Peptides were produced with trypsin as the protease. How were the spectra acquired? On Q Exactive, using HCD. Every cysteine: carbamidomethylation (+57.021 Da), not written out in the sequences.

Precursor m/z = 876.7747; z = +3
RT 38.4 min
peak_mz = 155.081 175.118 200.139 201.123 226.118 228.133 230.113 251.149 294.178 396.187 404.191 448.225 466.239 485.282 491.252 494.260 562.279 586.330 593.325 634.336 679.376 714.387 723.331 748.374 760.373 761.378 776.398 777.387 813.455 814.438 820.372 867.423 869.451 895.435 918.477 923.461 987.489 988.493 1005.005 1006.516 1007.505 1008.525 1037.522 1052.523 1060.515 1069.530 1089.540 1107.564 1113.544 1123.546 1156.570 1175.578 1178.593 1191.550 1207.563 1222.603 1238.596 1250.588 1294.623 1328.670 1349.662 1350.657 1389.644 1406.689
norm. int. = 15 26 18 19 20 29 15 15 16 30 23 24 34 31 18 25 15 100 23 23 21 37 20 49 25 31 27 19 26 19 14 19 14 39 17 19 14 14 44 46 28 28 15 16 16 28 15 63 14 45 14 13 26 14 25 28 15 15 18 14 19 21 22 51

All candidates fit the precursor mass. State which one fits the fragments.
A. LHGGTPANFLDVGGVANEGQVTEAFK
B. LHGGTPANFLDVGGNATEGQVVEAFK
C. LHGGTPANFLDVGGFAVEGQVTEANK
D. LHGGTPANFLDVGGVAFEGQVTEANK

Option: B; peptide: LHGGTPANFLDVGGNATEGQVVEAFK. Counting the matched b and y ions gives 15 for A, 20 for B, 13 for C and 13 for D.

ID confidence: 99%
Explained peaks: 294.178 y2, 494.260 y4, 593.325 y5, 1006.516 y9, 1107.564 y10, 1178.593 y11, 1349.662 y13, 1406.689 y14, 867.423 y17(2+), 251.149 b2, 466.239 b5, 634.336 b7, 748.374 b8, 895.435 b9, 448.225 b9(2+), 1008.525 b10, 1123.546 b11, 562.279 b11(2+), 1222.603 b12, 761.378 b16(2+), 988.493 y9-18, 1089.540 y10-18, 1389.644 y14-17, 200.139 internal QV-28, 228.133 internal QV, 1350.657 y13 isotope